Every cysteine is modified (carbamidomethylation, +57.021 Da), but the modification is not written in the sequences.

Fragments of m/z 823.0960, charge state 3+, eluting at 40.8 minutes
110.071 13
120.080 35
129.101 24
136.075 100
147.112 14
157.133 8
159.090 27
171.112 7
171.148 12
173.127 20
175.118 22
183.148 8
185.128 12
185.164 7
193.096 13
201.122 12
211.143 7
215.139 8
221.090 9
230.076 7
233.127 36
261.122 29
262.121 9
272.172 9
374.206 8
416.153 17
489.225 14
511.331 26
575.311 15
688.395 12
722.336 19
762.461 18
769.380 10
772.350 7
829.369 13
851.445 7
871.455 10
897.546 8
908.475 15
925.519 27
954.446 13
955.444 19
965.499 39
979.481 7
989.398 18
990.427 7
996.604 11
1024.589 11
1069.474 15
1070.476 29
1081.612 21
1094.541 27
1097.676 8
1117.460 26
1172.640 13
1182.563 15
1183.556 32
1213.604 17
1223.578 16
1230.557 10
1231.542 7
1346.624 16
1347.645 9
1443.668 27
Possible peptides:
#1 RLIGAPPGYVGYEEGGYLTEAVR (prob. 99%)
Mods: none; Formula: C112H171N29O34; Calculated monoisotopic mass: 2466.2543 Da; Precursor mass error: +4.8 ppm; Explained intensity: 36%; Cleavages seen: 12 of 22; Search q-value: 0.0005; Peptide ends: one end was not made by the enzyme
Explained peaks: 136.075 is immonium Y; 965.499 is y9; 925.519 is b9; 1094.541 is y10; 1443.668 is y13; 511.331 is b5; 175.118 is y1; 1081.612 is b11; 722.336 is y13²⁺; 762.461 is b8; 1223.578 is y11; 575.311 is y5; 908.475 is y8; 688.395 is y6; 1024.589 is b10

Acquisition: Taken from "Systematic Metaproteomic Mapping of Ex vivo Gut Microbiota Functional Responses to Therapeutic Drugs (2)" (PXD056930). Conditions of this sample: organism: human gut metagenome; material: feces (ex vivo cultured gut microbiota). The peptides come from proteins digested with trypsin. Mass spectrometer: Orbitrap Exploris 480. Fragmentation method: HCD.